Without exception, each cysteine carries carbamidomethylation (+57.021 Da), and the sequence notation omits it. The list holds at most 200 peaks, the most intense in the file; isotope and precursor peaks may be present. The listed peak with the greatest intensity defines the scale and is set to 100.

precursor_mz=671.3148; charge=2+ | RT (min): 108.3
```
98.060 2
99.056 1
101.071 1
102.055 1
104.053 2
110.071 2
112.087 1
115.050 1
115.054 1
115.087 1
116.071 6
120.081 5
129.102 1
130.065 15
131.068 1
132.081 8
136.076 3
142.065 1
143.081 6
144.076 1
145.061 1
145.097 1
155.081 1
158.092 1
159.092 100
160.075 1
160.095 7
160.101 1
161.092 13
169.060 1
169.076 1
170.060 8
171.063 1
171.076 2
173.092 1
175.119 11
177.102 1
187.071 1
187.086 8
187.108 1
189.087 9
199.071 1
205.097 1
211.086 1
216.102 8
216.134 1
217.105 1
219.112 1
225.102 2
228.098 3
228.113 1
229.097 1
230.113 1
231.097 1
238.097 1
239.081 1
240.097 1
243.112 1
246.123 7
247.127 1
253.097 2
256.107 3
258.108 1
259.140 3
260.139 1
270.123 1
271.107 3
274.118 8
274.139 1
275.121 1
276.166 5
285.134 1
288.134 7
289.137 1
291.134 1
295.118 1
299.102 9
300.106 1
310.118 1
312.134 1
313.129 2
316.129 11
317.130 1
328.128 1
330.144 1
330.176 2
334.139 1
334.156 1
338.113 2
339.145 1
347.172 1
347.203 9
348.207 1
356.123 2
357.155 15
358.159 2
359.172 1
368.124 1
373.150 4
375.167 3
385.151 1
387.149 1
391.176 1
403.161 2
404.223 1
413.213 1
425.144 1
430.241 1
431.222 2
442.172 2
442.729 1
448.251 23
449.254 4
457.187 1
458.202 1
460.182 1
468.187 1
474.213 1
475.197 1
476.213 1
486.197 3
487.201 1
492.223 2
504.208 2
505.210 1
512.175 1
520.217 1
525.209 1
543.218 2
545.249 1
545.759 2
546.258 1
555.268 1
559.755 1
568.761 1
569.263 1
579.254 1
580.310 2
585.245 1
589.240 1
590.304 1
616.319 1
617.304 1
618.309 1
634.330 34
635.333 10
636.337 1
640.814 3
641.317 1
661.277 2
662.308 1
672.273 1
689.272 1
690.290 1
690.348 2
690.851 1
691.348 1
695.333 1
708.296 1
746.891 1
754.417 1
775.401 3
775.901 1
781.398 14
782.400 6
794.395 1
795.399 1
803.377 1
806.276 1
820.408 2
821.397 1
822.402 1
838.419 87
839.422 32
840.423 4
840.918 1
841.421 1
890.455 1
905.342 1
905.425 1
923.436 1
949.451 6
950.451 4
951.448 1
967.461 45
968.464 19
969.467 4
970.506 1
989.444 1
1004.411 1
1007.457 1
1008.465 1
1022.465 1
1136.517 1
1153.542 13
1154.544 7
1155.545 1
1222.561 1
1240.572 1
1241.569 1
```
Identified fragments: 102.06 is immonium E, 112.09 is immonium R-NH3, 120.08 is immonium F, 145.10 is TA-CO internal, 155.08 is TA-H2O internal, 158.09 is y1-NH3, 159.09 is immonium W, 160.10 is immonium W iso1, 161.09 is a2, 169.06 is EG-H2O internal, 171.08 is b2-H2O, 173.09 is TA internal, 175.12 is y1, 177.10 is GF-CO internal, 187.07 is EG internal, 189.09 is b2, 205.10 is GF internal, 246.12 is SW-CO internal, 247.13 is SW-CO internal iso1, 256.11 is SW-H2O internal, 259.14 is y2-NH3, 260.14 is WT-CO internal, 270.12 is WT-H2O internal, 274.12 is SW internal, 274.14 is TAT internal, 275.12 is SW internal iso1, 276.17 is y2, 288.13 is WT internal, 289.14 is WT internal iso1, 316.13 is WE internal, 317.13 is WE internal iso1, 330.18 is y3-NH3, 334.14 is EGF internal, 334.16 is FW internal, 347.17 is a3, 347.20 is y3, 348.21 is y3 iso1, 357.16 is b3-H2O, 358.16 is b3-H2O iso1, 359.17 is WTA internal, 373.15 is WEG internal, 375.17 is b3, 385.15 is SWE-H2O internal, 391.18 is GFW internal, 403.16 is SWE internal, 430.24 is y4-H2O, 431.22 is y4-NH3, 448.25 is y4, 449.25 is y4 iso1, 460.18 is SWEG internal, 476.21 is a4, 486.20 is b4-H2O, 487.20 is b4-H2O iso1, 492.22 is GFWT internal, 504.21 is b4, 505.21 is b4 iso1, 520.22 is WEGF internal, 543.22 is b5-H2O, 568.76 is y9-NH3^2+, 569.26 is y9-NH3^2+ iso1, 616.32 is y5-H2O, 617.30 is y5-NH3, 618.31 is y5-NH3 iso1, 634.33 is y5, 635.33 is y5 iso1, 636.34 is y5 iso2, 662.31 is precursor-H2O^2+, 690.29 is b6-H2O, 708.30 is b6, 781.40 is y6, 782.40 is y6 iso1, 820.41 is y7-H2O, 821.40 is y7-NH3, 822.40 is y7-NH3 iso1, 838.42 is y7, 839.42 is y7 iso1, 840.42 is y7 iso2, 841.42 is y7 iso3, 949.45 is y8-H2O, 950.45 is y8-H2O iso1, 951.45 is y8-H2O iso2, 967.46 is y8, 968.46 is y8 iso1, 969.47 is y8 iso2, 1136.52 is y9-NH3, 1153.54 is y9, 1154.54 is y9 iso1, 1155.55 is y9 iso2, 1222.56 is y10-H2O, 1240.57 is y10, 1241.57 is y10 iso1
Leading candidate: TSWEGFWTATR, secure, 99%
Elemental formula: C62H84N16O18
Calculated monoisotopic mass: 1340.6149 Da
Bond coverage: 10 of 10
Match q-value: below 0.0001
Protein match: allantoinase (zgc:103559, A0A8P4GI96)
Taxon: Dicentrarchus labrax
Residues whose order the peaks leave open: none

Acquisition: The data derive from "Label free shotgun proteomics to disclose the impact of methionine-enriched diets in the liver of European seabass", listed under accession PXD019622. The sample derives from Dicentrarchus labrax. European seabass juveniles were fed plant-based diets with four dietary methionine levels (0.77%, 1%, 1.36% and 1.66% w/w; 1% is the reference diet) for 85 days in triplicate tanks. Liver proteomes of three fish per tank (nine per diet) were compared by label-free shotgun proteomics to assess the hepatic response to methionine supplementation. Sample details: material: liver; time: 85 days of feeding. enzyme=trypsin. The instrument was Q Exactive.